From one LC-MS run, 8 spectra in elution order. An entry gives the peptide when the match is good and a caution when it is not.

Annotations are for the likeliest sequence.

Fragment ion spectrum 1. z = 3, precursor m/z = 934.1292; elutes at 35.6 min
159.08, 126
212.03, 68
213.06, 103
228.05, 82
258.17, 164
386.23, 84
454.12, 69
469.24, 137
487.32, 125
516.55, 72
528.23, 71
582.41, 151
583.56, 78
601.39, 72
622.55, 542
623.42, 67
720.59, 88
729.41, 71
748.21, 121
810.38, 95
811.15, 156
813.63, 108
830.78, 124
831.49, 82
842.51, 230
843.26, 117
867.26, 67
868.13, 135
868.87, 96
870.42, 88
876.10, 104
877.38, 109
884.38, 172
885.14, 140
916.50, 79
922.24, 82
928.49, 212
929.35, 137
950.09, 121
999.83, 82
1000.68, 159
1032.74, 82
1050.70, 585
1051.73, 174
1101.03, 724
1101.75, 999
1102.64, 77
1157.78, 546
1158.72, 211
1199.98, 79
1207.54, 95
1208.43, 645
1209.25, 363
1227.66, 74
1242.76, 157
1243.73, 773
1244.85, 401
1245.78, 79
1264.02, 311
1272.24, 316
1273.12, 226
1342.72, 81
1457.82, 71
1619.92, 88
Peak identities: [(1243.73, "y11+"), (1101.03, "y19++"), (1208.43, "y21++"), (1050.70, "y18++"), (1157.78, "y20++"), (622.55, "y11++"), (1244.85, "y11+ isotope"), (1272.24, "y22++"), (258.17, "b3+"), (582.41, "b6-H2O+"), (469.24, "b5-H2O+"), (868.13, "y15++"), (159.08, "b2+"), (487.32, "b5+"), (810.38, "y14++"), (1619.92, "y14+"), (386.23, "b4+"), (1032.74, "y9+"), (999.83, "y17++"), (1342.72, "y12+"), (1199.98, "b22++")]
Top candidate: TGVQTLTTTYDYNVPNSN[+0.9840]NNSLVRK
Reliability: weak, 40%
Other candidates: TGVQTLTTTYDYNVPNSNN[+0.9840]NSLVRK (very weak, 20%); TGVQTLTTTYDYNVPNSNNN[+0.9840]SLVRK (very weak, 20%); TGVQTLTTTYDYNVPN[+0.9840]SNNNSLVRK (very weak, 10%)
Same sequence; the site is what is uncertain.

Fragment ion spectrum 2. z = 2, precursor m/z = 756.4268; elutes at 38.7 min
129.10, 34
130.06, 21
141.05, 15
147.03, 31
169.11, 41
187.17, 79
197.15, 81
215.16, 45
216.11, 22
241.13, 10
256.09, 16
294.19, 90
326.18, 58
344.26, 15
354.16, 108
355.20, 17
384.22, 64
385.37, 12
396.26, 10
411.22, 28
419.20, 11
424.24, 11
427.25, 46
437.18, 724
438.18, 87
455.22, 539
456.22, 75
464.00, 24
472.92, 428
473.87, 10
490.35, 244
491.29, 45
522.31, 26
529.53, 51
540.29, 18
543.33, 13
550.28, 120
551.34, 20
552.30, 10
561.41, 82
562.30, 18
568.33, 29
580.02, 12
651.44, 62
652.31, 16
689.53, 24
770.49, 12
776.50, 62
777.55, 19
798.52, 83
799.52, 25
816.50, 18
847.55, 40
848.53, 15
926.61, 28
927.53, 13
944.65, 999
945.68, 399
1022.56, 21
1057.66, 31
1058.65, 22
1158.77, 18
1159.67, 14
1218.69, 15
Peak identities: [(944.65, "y9+"), (437.18, "b4-H2O+"), (455.22, "b4+"), (472.92, "y9++"), (945.68, "y9+ isotope"), (490.35, "y4+"), (550.28, "b5-H2O+"), (354.16, "b3+"), (294.19, "y2+"), (438.18, "b4-H2O+ isotope"), (561.41, "y5+"), (456.22, "b4+ isotope"), (776.50, "y7+"), (326.18, "a3+"), (529.53, "y10++"), (427.25, "a4+"), (491.29, "y4+ isotope"), (847.55, "y8+"), (129.10, "y1-H2O+"), (147.03, "y1+"), (1057.66, "y10+"), (568.33, "b5+"), (926.61, "y9-H2O+"), (689.53, "y6+"), (1058.65, "y10+ isotope"), (1022.56, "b10+"), (551.34, "b5-H2O+ isotope"), (777.55, "y7+ isotope"), (562.30, "y5+ isotope"), (355.20, "b3+ isotope"), (848.53, "y8+ isotope"), (1218.69, "b12+"), (241.13, "b2+")]
Top candidate: E[-18.0106]EITIPASKAPVFK
Reliability: weak, 60%
Other candidates: EE[-18.0106]ITIPASKAPVFK (very weak, 25%)
Same sequence; the site is what is uncertain.

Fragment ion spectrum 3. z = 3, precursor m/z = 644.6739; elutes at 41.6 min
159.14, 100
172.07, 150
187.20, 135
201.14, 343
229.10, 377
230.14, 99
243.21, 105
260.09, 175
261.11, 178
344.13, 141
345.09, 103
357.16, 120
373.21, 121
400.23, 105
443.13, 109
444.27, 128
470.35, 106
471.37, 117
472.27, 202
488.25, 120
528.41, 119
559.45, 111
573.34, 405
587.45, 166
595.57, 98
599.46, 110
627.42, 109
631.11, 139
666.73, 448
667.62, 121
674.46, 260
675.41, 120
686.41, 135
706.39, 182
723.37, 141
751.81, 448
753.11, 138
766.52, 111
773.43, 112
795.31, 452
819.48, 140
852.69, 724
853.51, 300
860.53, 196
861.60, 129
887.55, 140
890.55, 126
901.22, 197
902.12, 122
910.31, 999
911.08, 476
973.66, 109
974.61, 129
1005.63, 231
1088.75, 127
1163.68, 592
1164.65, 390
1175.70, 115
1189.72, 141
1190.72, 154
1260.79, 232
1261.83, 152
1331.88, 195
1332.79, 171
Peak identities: [(910.31, "y17++"), (852.69, "y16++"), (795.31, "y15++"), (751.81, "y14++"), (666.73, "y12++"), (573.34, "a6+"), (229.10, "b2+"), (201.14, "a2+"), (674.46, "y6+"), (1260.79, "y11+"), (860.53, "y7+"), (1331.88, "y12+"), (260.09, "y2+"), (1332.79, "y12+ isotope"), (587.45, "y5+"), (1261.83, "y11+ isotope"), (344.13, "b3+"), (723.37, "y13++"), (1189.72, "y10+"), (631.11, "y11++"), (861.60, "y7+ isotope"), (1088.75, "y9+"), (675.41, "y6+ isotope"), (488.25, "b5+"), (471.37, "b10-H2O++ or b5-NH3+"), (973.66, "y8+"), (243.21, "y2-NH3+"), (159.14, "imm(W)"), (595.57, "y10++")]
Top candidate: IN[+0.9840]DSGLAATDLWSAQKIK
Reliability: very strong, 98%
Precursor mass error: -0.1 ppm
Cleavages seen: 14 of 17
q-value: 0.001

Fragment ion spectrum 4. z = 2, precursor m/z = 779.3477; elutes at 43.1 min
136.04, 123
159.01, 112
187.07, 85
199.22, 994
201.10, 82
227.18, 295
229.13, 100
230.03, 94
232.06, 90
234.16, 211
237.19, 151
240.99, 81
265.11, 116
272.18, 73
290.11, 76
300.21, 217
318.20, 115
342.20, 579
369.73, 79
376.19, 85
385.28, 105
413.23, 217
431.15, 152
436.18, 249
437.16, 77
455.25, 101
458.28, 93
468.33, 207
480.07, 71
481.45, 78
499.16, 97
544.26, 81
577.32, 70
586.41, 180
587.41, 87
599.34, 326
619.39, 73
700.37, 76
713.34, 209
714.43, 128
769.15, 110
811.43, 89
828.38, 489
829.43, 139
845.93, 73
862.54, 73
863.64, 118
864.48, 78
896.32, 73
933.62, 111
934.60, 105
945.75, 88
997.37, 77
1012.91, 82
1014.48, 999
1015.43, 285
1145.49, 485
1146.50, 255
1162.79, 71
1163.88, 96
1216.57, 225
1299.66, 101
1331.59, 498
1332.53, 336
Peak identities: [(1014.48, "y8+"), (199.22, "a2+"), (342.20, "b3+"), (1331.59, "y11+"), (828.38, "y7+"), (1145.49, "y9+"), (1332.53, "y11+ isotope"), (599.34, "y5+"), (227.18, "b2+"), (1015.43, "y8+ isotope"), (1146.50, "y9+ isotope"), (436.18, "y4+"), (1216.57, "y10+"), (413.23, "b4+"), (234.16, "y2+"), (829.43, "y7+ isotope"), (136.04, "imm(Y)"), (159.01, "imm(W)"), (385.28, "a4+"), (811.43, "y7-NH3+"), (544.26, "b5+"), (437.16, "y4+ isotope"), (997.37, "y8-NH3+")]
Top candidate: LLDAMWNN[+0.9840]YSDSK
Reliability: moderate, 70%
Other candidates: LLDAMWN[+0.9840]NYSDSK (very weak, 25%)
Same sequence; the site is what is uncertain.

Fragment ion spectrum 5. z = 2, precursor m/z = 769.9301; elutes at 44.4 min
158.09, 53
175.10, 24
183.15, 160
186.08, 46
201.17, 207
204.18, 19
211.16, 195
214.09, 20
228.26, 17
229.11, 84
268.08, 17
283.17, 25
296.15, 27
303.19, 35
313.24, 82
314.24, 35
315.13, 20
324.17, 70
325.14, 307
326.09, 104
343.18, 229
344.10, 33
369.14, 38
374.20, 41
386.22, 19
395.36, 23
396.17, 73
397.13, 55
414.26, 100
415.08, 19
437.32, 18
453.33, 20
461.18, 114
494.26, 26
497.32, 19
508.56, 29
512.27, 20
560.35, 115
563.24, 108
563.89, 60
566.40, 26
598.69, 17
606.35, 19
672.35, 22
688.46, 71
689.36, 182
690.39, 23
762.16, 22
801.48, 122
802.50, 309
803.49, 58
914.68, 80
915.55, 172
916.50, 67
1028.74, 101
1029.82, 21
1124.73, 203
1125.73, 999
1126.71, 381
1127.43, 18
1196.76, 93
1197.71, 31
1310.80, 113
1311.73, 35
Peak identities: [(1125.73, "y11+"), (1126.71, "y11+ isotope"), (802.50, "y8+"), (325.14, "b3-H2O+"), (343.18, "b3+"), (201.17, "a2+"), (211.16, "b2-H2O+"), (689.36, "y7+"), (915.55, "y9+"), (560.35, "y6+"), (461.18, "y5+"), (1310.80, "y13+"), (563.24, "y11++"), (1028.74, "y10+"), (414.26, "b4+"), (1196.76, "y12+"), (229.11, "b2+"), (396.17, "b4-H2O+"), (916.50, "y9+ isotope"), (803.49, "y8+ isotope"), (158.09, "y1-NH3+"), (374.20, "y4+"), (1311.73, "y13+ isotope"), (303.19, "y3+"), (1197.71, "y12+ isotope"), (494.26, "b5-NH3+"), (175.10, "y1+"), (690.39, "y7+ isotope"), (672.35, "y7-NH3+"), (1029.82, "y10+ isotope"), (415.08, "b4+ isotope"), (606.35, "b6-H2O+")]
Top candidate: EVNAPLILQ[+0.9840]VSAGAR
Reliability: very strong, 99%
Precursor mass error: -0.5 ppm
Cleavages seen: 12 of 14
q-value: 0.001

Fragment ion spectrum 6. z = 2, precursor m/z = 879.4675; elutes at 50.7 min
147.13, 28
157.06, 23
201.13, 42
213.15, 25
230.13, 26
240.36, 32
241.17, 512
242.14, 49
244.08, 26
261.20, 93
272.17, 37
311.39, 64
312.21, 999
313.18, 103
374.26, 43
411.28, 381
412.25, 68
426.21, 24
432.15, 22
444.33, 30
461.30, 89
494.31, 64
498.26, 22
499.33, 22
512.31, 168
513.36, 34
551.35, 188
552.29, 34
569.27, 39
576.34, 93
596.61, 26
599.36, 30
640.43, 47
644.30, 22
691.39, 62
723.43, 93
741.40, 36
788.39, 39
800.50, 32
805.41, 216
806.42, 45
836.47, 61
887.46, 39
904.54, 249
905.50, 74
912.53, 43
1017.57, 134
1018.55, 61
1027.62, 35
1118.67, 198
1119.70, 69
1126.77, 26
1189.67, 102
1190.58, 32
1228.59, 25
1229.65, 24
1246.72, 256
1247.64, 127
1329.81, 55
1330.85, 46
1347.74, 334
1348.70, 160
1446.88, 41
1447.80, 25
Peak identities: [(312.21, "b3+"), (241.17, "b2+"), (411.28, "b4+"), (1347.74, "y13+"), (1246.72, "y12+"), (904.54, "y8+"), (805.41, "y7+"), (1118.67, "y10+"), (551.35, "b6-H2O+"), (512.31, "b5+"), (1348.70, "y13+ isotope"), (1017.57, "y9+"), (1247.64, "y12+ isotope"), (1189.67, "y11+"), (261.20, "y2+"), (723.43, "b8-H2O+"), (576.34, "y5+"), (461.30, "y4+"), (905.50, "y8+ isotope"), (1119.70, "y10+ isotope"), (412.25, "b4+ isotope"), (494.31, "b5-H2O+"), (691.39, "y6+"), (836.47, "b9-H2O+"), (1018.55, "y9+ isotope"), (1329.81, "y13-H2O+"), (640.43, "b7+"), (1330.85, "y13-H2O+ isotope"), (806.42, "y7+ isotope"), (374.26, "y3+"), (1446.88, "y14+"), (569.27, "b6+"), (887.46, "y8-NH3+"), (788.39, "y7-NH3+"), (741.40, "b8+"), (513.36, "b5+ isotope"), (552.29, "b6-H2O+ isotope"), (1190.58, "y11+ isotope"), (444.33, "y4-NH3+"), (147.13, "y1+"), (244.08, "y2-NH3+"), (213.15, "a2+"), (1228.59, "y12-H2O+"), (1447.80, "y14+ isotope")]
Top candidate: [+27.9949]-VIAVTGATLVNDDSLNK
Reliability: strong, 90%
Precursor mass error: -0.1 ppm
Cleavages seen: 15 of 16
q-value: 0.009

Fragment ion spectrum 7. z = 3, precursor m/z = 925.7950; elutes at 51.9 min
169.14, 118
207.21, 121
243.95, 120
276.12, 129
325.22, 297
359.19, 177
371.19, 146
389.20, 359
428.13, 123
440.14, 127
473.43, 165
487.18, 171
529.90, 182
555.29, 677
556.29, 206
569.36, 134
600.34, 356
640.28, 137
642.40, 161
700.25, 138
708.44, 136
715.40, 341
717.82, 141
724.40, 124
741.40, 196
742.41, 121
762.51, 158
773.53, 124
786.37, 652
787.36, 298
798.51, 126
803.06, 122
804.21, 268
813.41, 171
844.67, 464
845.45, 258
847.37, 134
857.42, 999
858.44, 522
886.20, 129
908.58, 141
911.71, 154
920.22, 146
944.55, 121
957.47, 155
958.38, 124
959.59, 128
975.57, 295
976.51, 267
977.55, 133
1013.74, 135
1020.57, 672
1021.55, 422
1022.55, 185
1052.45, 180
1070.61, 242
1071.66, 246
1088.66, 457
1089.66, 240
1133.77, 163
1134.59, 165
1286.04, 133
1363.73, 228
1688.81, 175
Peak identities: [(857.42, "y9+"), (1020.57, "y10+"), (786.37, "y8+"), (858.44, "y9+ isotope"), (844.67, "y16++"), (1088.66, "b10+ or b20++"), (1021.55, "y10+ isotope"), (389.20, "b3+"), (600.34, "y6+"), (715.40, "y7+"), (787.36, "y8+ isotope"), (975.57, "b9+"), (1071.66, "b10-NH3+"), (1070.61, "b10-H2O+"), (1363.73, "y13+"), (741.40, "b7-H2O+"), (487.18, "y5+"), (642.40, "b6-H2O+"), (957.47, "b9-H2O+"), (920.22, "precursor-H2O+++"), (276.12, "b2+")]
Top candidate: QFLLGTVTDLPVQDDLYAADLDGD[-18.0106]AK
Reliability: weak, 45%
Other candidates: QFLLGTVTDLPVQDDLYAADLD[-18.0106]GDAK (weak, 40%)
Same sequence; the site is what is uncertain.

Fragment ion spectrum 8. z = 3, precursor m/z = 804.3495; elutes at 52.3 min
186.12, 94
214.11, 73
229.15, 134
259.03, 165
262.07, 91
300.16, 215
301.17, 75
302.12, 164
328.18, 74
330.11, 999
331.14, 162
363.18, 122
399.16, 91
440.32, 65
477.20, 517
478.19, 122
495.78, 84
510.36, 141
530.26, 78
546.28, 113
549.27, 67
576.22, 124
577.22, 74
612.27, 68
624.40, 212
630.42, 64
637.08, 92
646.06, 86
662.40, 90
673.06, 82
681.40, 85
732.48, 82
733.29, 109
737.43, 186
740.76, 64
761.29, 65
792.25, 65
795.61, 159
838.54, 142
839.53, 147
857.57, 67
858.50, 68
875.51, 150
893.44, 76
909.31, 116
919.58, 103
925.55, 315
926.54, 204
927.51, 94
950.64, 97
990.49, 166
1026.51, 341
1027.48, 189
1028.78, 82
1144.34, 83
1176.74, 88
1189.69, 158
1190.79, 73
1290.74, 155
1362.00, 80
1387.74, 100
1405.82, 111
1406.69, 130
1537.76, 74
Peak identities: [(330.11, "b3+"), (477.20, "b4+"), (1026.51, "y9+"), (925.55, "y8+"), (624.40, "y5+"), (926.54, "y8+ isotope"), (1027.48, "y9+ isotope"), (737.43, "y6+"), (259.03, "b2+"), (302.12, "a3+"), (795.61, "y14-H2O++"), (1189.69, "y10+"), (1290.74, "y11+"), (875.51, "b8+"), (838.54, "y7+"), (510.36, "y4+"), (576.22, "b5+"), (363.18, "y3+"), (478.19, "b4+ isotope"), (1405.82, "y12+"), (1387.74, "y12-H2O+"), (637.08, "y11-H2O++"), (262.07, "y2+"), (646.06, "y11++"), (1190.79, "y10+ isotope"), (858.50, "b8-NH3+")]
Top candidate: [+27.9949]-DDAFVNNAMDTYTSTLNFTDK
Reliability: strong, 90%
Precursor mass error: -0.2 ppm
Cleavages seen: 16 of 20
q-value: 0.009

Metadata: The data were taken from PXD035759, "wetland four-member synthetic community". Conditions of this sample: organism: Ruminiclostridium cellulolyticum + Desulfovibrio vulgaris + Methanospirillum hungatei + Methanosaeta concilii; strain: H10 + Hildenborough + JF-1 + GP6; material: cells (quad-culture cell pellet); medium: modified VM medium with 10 g/L cellulose. Digestion was done with trypsin. Acquisition details: instrument LTQ Orbitrap Elite, fragmentation HCD. Low-resolution MS/MS; allow 0.5 m/z on fragment masses.